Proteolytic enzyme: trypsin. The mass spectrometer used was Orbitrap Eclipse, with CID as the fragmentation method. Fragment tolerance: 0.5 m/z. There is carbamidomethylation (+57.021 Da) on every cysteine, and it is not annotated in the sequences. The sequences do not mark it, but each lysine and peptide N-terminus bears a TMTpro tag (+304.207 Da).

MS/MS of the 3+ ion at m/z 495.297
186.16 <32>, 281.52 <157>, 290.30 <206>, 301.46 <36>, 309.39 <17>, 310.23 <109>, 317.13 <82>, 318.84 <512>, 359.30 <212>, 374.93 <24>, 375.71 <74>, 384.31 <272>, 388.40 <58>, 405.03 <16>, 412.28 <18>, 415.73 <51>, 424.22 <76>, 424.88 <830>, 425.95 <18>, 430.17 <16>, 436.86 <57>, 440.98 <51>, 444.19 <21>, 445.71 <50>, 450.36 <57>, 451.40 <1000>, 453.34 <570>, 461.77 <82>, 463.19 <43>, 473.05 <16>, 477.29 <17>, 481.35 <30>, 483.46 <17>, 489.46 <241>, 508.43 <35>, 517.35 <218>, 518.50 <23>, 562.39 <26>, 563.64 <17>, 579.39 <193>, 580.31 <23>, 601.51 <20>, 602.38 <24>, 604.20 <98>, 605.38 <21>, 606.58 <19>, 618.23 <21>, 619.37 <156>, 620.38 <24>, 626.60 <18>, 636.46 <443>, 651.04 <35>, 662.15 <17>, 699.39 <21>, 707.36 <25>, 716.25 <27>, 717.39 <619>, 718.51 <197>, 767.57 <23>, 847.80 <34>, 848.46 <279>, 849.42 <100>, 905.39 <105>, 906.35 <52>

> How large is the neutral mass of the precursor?
Mass (neutral) 1482.869 Da, computed as (m/z − 1.00728) × 3.

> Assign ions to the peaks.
{"290.30": "y2^2", "318.84": "y3^2", "359.30": "b4^2", "384.31": "y4^2", "424.88": "b5^2", "440.98": "y5^2", "451.40": "y1", "453.34": "b6^2", "489.46": "prec-H2O^3", "517.35": "b7^2", "562.39": "y2-NH3", "579.39": "y2", "580.31": "y2 13C", "604.20": "b3", "605.38": "b3 13C", "619.37": "y3-NH3", "620.38": "y3-NH3 13C", "636.46": "y3", "699.39": "b4-H2O", "717.39": "b4", "718.51": "b4 13C", "767.57": "y4", "848.46": "b5", "849.42": "b5 13C", "905.39": "b6", "906.35": "b6 13C"}

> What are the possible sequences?
VAELMGQK
How sure: very strong, 98%
Not ruled out: none

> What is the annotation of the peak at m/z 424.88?
The ion b5^2 gives the peak at m/z 424.88; it corresponds to the first 5 residues (VAELM), charge 2+.

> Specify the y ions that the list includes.
y1, y2, y3, y4 and y5.

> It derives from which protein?
Dihydropyrimidine dehydrogenase [NADP(+)] (Dpyd, Q8CHR6), residues 868 to 875.

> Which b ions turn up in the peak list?
b3, b4, b5, b6 and b7.